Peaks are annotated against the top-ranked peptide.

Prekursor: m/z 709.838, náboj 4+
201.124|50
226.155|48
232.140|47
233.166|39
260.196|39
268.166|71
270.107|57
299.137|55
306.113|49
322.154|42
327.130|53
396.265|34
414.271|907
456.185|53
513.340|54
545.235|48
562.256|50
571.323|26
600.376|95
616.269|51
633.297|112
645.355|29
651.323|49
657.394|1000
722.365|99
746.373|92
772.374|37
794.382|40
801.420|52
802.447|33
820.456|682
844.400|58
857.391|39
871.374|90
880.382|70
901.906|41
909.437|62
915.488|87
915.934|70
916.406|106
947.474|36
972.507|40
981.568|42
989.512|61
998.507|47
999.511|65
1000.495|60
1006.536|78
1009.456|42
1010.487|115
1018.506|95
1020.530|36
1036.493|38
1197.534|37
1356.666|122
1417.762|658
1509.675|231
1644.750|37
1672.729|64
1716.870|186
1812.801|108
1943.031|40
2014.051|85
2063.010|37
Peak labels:
y2	260.20
y4	414.27
y5	513.34
y6	600.38
y7	657.39
y8	820.46
y9	1006.54
b3	270.11
b4	327.13
b6	545.24
b7	616.27
b16	1509.68
b17	1672.73
b18++	880.38
y8-H2O	802.45
y9-NH3	989.51
b5-H2O	456.19
b18-H2O++	871.37
b19-H2O	1812.80
a4	299.14
a17	1644.75
internal-PGL	268.17
ID: GPN[Deamidated]GFAAGVAAQHSQDYSAWYGSVPGLK, probability 0.95
Modified residues: deamidation on N3 | Formula: C128H182N34O40 | Theoretical neutral mass: 2835.3253 Da | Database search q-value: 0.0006 | Observed mass: 2835.323 Da | Order not fixed by the main ion series: G1-N3, F5-A6, G8-D16, P25-G26, L27-K28

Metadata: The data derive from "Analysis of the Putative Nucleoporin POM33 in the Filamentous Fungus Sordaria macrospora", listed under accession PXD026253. Sample source (organism): Sordaria macrospora. Recorded for this sample: material: mycelium; medium: biomalt maize medium (BMM), liquid; time: 3 days growth; extract: anti-TagRFP-T pulldown, in-gel tryptic digest. Digestion of the proteins employed trypsin. Instrument | Q Exactive HF. Note that fragments of known charge are reported as if singly charged.